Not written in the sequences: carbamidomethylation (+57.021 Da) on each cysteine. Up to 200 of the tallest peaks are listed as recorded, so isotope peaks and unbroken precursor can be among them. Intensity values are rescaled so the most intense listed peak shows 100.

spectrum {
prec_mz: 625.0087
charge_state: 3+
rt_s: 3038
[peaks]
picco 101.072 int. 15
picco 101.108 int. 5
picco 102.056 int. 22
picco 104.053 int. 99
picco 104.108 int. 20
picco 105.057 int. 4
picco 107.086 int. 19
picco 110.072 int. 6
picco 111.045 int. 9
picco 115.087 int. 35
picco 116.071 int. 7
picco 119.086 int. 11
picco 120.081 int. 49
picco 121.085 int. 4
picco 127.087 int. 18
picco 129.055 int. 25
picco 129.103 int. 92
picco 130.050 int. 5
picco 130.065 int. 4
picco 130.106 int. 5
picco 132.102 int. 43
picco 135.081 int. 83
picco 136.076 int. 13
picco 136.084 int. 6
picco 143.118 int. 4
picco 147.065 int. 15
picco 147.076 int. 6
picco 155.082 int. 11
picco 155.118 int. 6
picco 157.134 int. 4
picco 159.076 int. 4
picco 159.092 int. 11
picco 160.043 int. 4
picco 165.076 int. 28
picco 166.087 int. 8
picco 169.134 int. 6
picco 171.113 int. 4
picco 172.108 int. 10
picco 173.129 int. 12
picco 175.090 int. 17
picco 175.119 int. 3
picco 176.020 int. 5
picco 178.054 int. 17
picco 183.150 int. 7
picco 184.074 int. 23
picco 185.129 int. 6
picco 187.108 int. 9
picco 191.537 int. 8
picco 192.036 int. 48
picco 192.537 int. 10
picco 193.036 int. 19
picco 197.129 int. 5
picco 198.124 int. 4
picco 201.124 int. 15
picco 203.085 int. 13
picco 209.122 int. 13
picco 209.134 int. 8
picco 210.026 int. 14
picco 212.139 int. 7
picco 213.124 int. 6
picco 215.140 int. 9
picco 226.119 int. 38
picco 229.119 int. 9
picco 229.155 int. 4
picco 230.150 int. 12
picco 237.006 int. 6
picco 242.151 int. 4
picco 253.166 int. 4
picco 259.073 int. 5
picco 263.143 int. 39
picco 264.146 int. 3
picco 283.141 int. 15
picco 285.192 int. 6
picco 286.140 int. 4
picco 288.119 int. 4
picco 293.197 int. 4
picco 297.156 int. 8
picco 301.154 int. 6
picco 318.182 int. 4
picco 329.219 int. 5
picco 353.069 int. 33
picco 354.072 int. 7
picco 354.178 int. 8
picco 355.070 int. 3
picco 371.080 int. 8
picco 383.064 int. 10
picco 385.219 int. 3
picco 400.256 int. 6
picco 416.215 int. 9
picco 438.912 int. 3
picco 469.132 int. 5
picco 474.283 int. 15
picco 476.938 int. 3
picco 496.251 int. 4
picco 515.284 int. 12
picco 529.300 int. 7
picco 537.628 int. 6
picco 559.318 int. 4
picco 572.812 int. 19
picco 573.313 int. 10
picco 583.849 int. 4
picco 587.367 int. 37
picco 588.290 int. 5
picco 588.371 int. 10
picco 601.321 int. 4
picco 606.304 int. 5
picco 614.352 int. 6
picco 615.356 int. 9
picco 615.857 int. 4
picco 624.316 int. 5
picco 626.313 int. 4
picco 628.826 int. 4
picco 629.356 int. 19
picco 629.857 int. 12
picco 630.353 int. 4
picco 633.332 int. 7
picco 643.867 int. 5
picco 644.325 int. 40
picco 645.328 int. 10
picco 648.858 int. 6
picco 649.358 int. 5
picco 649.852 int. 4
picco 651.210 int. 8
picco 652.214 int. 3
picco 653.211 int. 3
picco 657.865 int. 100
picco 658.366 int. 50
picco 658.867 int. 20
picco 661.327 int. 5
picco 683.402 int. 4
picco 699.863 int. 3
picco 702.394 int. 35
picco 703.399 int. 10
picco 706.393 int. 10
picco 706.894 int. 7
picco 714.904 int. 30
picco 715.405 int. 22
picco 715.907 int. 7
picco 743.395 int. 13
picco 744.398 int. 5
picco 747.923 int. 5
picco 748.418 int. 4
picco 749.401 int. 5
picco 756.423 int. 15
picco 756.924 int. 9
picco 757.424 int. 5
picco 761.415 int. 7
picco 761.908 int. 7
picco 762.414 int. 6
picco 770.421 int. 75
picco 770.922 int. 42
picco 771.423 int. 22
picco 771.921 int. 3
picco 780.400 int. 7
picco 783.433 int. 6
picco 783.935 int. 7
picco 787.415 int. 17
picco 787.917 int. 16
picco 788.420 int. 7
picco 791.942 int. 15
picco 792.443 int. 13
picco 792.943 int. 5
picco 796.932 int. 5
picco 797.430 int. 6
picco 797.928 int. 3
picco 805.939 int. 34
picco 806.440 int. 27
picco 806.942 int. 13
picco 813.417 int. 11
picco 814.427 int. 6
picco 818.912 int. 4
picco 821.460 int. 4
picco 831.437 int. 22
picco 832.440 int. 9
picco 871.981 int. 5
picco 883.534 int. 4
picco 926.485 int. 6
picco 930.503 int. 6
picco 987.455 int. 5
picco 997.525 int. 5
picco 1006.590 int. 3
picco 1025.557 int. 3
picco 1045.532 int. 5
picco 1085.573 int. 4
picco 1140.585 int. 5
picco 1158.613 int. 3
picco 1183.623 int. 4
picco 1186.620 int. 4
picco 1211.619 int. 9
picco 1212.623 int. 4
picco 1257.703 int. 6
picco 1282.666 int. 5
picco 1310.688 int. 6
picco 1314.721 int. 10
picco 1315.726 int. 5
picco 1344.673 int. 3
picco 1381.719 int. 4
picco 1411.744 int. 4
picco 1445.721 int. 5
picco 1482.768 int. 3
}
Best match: KTVADVIRTCLGPQAML
Confidence: high
Share of listed intensity explained: 34% | Bond coverage: 13 of 16 | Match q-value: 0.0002 | Measured neutral mass: 1872.004 Da | Order taken from the database: K1-T2, I7-R8, T9-C10
Fragment annotation: 101.072 [immonium Q], 101.108 [a1], 104.053 [immonium M], 105.057 [immonium M isotope], 132.102 [y1], 212.139 [b2-H2O], 213.124 [b2-NH3], 230.150 [b2], 263.143 [y2], 264.146 [y2 isotope], 283.141 [internal GPQ], 286.140 [internal VAD], 297.156 [internal PQA], 329.219 [b3], 354.178 [internal GPQA], 400.256 [b4], 515.284 [b5], 572.812 [b10^2+], 573.313 [b10^2+ isotope], 614.352 [b6], 629.356 [b11^2+], 629.857 [b11^2+ isotope], 630.353 [b11^2+ 2nd isotope], 648.858 [b12-H2O^2+], 649.358 [b12-H2O^2+ isotope], 657.865 [b12^2+], 658.366 [b12^2+ isotope], 658.867 [b12^2+ 2nd isotope], 706.393 [b13^2+], 706.894 [b13^2+ isotope], 761.415 [b14-H2O^2+], 761.908 [b14-NH3^2+], 762.414 [b14-NH3^2+ isotope], 770.421 [b14^2+], 770.922 [b14^2+ isotope], 771.423 [b14^2+ 2nd isotope], 771.921 [b14^2+ 3rd isotope], 796.932 [b15-H2O^2+], 797.430 [b15-NH3^2+], 797.928 [b15-NH3^2+ isotope], 805.939 [b15^2+], 806.440 [b15^2+ isotope], 806.942 [b15^2+ 2nd isotope], 883.534 [b8], 1257.703 [b11], 1314.721 [b12], 1315.726 [b12 isotope]

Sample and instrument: Sample origin: Macrostomum lignano. The proteins were cleaved with Lys-N. MS instrument: Q Exactive | fragmentation: HCD.